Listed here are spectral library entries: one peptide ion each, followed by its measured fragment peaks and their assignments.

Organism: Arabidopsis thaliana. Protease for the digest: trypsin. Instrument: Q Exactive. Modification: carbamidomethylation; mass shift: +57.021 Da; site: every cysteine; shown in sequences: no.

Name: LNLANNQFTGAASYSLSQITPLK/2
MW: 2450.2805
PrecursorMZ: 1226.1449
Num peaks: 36
183.113 16
183.149 25 PL-CO internal
199.107 6 TP internal
211.144 16 PL internal
227.103 23
228.134 100 b2
229.094 4 NN internal
280.128 10
299.172 11 NLA internal
312.192 4 ITP internal
340.186 9
341.219 37 b3
357.152 10 NNQ internal
357.250 87 y3
397.226 7
413.214 2 NLAN internal
458.298 61 y4
526.295 4 b5
571.386 10 y5
623.315 14 b6-NH3
642.399 28
699.440 9 y6
734.352 22
751.372 19 b7-NH3
786.475 42 y7
986.591 21 y9
1079.540 2
1149.649 22 y10
1236.682 45 y11
1307.722 34 y12
1378.752 7 y13
1435.790 51 y14
1536.827 50 y15
1665.875 12 y16-H2O
1683.894 49 y16
1927.009 6
Estimated confidence: firm, 99%